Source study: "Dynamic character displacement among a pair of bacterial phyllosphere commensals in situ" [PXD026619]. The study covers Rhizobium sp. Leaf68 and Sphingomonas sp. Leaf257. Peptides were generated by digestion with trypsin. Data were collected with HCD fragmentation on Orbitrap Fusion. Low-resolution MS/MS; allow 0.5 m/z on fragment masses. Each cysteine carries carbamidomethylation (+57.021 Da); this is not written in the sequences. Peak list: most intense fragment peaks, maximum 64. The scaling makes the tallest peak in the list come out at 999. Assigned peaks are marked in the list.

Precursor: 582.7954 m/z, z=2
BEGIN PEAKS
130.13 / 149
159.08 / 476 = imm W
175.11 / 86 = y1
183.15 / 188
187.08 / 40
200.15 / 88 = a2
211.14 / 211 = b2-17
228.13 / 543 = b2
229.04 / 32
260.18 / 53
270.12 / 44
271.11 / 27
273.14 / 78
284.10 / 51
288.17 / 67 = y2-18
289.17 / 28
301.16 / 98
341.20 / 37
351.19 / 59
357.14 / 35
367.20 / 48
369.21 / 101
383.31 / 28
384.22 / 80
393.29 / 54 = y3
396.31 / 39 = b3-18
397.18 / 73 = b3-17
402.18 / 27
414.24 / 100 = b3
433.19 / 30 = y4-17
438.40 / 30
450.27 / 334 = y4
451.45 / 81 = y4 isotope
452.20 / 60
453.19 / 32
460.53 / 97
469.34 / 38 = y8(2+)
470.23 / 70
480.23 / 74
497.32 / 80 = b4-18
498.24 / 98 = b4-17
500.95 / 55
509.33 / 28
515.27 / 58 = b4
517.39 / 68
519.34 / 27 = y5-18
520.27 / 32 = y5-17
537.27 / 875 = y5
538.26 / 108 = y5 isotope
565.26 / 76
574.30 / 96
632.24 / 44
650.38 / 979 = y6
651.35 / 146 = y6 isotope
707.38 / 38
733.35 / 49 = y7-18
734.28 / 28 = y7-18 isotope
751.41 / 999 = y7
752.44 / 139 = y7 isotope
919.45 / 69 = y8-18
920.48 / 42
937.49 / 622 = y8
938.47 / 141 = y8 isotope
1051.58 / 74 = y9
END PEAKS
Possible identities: {"LNWTLSGSMR": "99%"}
Modifications: none
Monoisotopic mass: 1163.5757 Da
Mass error: +0.4 ppm
Matched intensity: 77%
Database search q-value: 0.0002
From protein: Xanthine dehydrogenase family protein molybdopterin-binding subunit (N4G62_02770, A0ABU5LM02)